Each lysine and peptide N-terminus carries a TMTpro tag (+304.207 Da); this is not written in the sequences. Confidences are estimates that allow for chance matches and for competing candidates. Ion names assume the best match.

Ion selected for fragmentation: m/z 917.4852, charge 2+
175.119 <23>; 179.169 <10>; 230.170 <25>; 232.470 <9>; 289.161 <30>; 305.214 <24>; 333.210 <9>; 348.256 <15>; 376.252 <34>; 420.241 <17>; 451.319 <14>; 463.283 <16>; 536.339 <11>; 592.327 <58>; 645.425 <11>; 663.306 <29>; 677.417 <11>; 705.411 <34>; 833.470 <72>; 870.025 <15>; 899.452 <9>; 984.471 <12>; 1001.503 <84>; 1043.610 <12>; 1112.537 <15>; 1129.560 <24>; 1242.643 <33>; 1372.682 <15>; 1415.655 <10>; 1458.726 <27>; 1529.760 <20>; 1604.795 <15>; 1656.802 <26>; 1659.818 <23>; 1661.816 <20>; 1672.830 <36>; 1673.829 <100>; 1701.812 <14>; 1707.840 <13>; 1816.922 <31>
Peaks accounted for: 175.119 = y(1) +R, 289.161 = y(2) +N, 663.306 = y(6), 1001.503 = y(9) +PLQ, 1129.560 = y(10) +Q, 1242.643 = y(11) +I, 1458.726 = y(13) +SE, 376.252 = b(1) +A, 463.283 = b(2) +S, 592.327 = b(3) +E, 705.411 = b(4) +I, 833.470 = b(5) +Q, 1043.610 = b(7) +PL, 984.471 = y(9)-NH3, 1112.537 = y(10)-NH3, 348.256 = a(1), 677.417 = a(4), 305.214 = intact tag
Best match: ASEIQPLQGTSENR - almost certain
Modifications: only the fixed ones
Formula: C70[13C]7H129N21[15N]2O28
Precursor error: +0.3 ppm
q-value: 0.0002
Precursor neutral mass: 1832.956 Da

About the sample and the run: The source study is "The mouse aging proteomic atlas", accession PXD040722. Source species: Mus musculus. The digesting enzyme was trypsin. MS instrument: Orbitrap Fusion Lumos.